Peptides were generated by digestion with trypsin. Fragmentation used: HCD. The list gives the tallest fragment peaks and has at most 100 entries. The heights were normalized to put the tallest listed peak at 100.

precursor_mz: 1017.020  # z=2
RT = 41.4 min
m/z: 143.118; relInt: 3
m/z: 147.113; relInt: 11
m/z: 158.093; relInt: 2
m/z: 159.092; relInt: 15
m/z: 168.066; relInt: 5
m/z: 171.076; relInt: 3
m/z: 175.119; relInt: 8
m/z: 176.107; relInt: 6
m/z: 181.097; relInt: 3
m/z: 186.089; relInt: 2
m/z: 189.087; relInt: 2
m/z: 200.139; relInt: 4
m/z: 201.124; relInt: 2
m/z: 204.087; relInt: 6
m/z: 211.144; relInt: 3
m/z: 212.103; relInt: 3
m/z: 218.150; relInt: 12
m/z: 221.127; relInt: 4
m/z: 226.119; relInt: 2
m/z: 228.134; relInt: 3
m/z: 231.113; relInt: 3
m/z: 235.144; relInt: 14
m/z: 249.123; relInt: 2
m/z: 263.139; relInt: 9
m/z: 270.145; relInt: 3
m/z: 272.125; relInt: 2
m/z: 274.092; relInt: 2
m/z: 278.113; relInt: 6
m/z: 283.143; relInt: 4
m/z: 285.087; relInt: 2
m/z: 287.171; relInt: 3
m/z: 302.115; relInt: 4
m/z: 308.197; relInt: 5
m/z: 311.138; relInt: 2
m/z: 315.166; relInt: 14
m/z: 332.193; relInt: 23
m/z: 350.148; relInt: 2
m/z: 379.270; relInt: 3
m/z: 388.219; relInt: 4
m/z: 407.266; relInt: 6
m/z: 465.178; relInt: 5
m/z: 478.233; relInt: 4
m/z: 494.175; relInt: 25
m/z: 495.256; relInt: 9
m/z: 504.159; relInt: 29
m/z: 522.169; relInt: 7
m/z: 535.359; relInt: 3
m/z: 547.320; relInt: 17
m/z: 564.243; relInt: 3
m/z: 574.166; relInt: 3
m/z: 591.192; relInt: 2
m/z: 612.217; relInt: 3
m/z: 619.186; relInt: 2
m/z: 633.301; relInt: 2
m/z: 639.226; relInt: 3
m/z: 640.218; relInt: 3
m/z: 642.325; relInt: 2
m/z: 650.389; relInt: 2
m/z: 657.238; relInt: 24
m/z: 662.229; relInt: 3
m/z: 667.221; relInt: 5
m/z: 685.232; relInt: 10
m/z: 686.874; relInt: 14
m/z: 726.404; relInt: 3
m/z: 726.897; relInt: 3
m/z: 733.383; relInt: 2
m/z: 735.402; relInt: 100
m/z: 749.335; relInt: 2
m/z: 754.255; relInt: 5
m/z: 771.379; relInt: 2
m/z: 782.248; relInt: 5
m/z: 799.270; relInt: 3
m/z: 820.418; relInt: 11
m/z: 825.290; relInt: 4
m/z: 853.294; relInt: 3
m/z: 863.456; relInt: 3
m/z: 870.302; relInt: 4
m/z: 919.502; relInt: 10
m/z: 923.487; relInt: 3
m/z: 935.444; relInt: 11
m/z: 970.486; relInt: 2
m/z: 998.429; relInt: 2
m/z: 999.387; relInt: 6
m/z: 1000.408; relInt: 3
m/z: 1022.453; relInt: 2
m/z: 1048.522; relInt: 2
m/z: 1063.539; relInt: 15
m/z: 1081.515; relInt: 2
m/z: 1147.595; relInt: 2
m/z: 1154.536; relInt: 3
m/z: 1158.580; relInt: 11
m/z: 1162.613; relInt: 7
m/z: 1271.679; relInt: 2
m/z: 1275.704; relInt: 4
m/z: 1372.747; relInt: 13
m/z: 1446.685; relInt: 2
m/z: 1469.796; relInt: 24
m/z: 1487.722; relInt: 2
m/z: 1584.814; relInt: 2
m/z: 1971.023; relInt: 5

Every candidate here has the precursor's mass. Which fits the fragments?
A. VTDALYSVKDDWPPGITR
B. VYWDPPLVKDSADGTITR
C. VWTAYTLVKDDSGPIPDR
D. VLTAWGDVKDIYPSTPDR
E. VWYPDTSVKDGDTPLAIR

Answer: B

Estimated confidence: 99%
Identified fragments: 158.093: y1-NH3, 159.092: imm W, 175.119: y1, 211.144: PL internal, 235.144: a2, 263.139: b2, 302.115: WD internal, 308.197: PPL internal, 350.148: YW internal, 407.266: PPLV internal, 465.178: YWD internal, 535.359: PPLVK internal, 547.320: y5, 564.243: b4, 642.325: b11-NH3^2, 650.389: PPLVKD internal, 686.874: y13^2, 726.404: y14-H2O^2, 726.897: y14-NH3^2, 733.383: y7, 735.402: y14^2, 820.418: y8, 935.444: y9, 1063.539: y10, 1162.613: y11, 1275.704: y12, 1372.747: y13, 1469.796: y14, 1584.814: y15